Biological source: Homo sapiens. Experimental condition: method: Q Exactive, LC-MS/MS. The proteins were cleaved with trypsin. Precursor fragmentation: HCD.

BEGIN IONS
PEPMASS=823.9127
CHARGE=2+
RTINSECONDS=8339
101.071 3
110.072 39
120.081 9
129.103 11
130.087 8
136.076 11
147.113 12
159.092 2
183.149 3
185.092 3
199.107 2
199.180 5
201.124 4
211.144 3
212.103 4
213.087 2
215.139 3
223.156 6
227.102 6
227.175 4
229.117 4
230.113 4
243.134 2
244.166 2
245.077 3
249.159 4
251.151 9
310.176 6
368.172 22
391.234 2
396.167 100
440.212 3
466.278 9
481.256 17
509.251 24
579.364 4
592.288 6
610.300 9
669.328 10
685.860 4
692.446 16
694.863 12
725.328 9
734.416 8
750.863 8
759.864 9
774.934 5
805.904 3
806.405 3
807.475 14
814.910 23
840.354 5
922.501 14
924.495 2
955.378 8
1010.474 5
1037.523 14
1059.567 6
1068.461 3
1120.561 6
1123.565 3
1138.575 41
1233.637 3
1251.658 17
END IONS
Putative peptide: (-17.03)-QFHLTDDDLLRYK
ID confidence: very strong
Not ruled out: none
Modified residues: cyclisation to pyroglutamate on the N-terminus
Theoretical neutral mass: 1645.8100 Da
Mass error: +0.5 ppm
Intensity explained: 86%
Taxon: Homo sapiens
Labelled peaks: Q immonium at 101.071, H immonium at 110.072, F immonium at 120.081, y(1)-H2O at 129.103, y(1)-NH3 at 130.087, Y immonium at 136.076, y(1) at 147.113, internal-LL-CO at 199.180, internal-DL-CO at 201.124, internal-LT at 215.139, internal-HL-CO at 223.156, internal-LL at 227.175, internal-DL at 229.117, internal-HL at 251.151, y(2) at 310.176, a(3) at 368.172, b(3) at 396.167, y(3) at 466.278, a(4) at 481.256, b(4) at 509.251, y(4) at 579.364, b(5)-H2O at 592.288, b(5) at 610.300, b(11) 2+ at 669.328, y(11)-H2O 2+ at 685.860, y(5) at 692.446, y(11) 2+ at 694.863, b(6) at 725.328, b(12) 2+ at 750.863, y(6) at 807.475, precursor-H2O 2+ at 814.910, b(7) at 840.354, y(7) at 922.501, b(8) at 955.378, y(8) at 1037.523, b(9) at 1068.461, y(9)-H2O at 1120.561, y(9) at 1138.575, y(10)-H2O at 1233.637, y(10) at 1251.658